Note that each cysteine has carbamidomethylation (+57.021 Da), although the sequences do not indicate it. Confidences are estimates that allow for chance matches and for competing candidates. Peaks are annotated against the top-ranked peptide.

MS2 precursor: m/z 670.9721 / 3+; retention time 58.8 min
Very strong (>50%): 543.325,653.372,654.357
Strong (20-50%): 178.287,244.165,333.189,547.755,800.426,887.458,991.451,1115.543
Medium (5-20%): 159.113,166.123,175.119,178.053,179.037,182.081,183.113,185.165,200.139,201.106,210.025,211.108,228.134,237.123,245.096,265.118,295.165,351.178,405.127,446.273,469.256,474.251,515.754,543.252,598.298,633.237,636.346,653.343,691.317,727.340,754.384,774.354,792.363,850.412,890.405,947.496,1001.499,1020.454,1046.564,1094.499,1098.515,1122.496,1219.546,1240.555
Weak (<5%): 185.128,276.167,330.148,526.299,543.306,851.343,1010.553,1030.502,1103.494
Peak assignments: 175.119 is y1, 469.256 is y3, 598.298 is y4, 727.340 is y5, 890.405 is y6, 991.451 is y7, 1122.496 is y8, 1219.546 is y9, 351.178 is b3, 691.317 is b6, 792.363 is b7, 1020.454 is b9, 774.354 is b7-H2O, 1103.494 is b10-H2O
Call: VNHPDQTPMTYEEFFR
Probability: 0.99
Modified residues: none
Calculated mass: 2009.8942 Da
Matched intensity: 19%
Protein: Uncharacterized protein YbdD (ybdD, P0AAS9)
Species: Escherichia coli
Measured neutral mass: 2009.894 Da
Stretches of unproven order: V1-H3, P4-Q6

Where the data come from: Species sampled: Escherichia coli. The sample: run type: fraction series; strain: K12; material: affinity pull-down eluate from cell lysate; genotype: SPA-tagged rpoB; treatment: anti-FLAG pull-down, bait RpoB; extract: sulfo-SDA crosslinked tryptic peptides, peptide size exclusion fraction; fraction: SEC fraction 10. Cleavage enzyme: trypsin. Spectra were acquired on Orbitrap Fusion Lumos.